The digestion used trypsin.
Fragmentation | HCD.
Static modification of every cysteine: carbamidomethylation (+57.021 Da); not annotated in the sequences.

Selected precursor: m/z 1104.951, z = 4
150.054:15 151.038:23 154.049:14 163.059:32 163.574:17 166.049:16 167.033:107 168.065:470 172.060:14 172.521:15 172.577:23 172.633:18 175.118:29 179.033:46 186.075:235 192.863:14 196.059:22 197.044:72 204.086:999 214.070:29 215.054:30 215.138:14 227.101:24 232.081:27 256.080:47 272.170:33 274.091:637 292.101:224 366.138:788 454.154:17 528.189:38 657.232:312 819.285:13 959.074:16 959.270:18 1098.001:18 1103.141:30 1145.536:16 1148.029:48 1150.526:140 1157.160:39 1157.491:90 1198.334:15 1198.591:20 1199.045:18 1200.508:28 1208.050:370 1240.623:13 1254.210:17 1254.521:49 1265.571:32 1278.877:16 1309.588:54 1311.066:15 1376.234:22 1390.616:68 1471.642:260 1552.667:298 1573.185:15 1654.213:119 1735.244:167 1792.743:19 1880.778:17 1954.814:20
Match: none found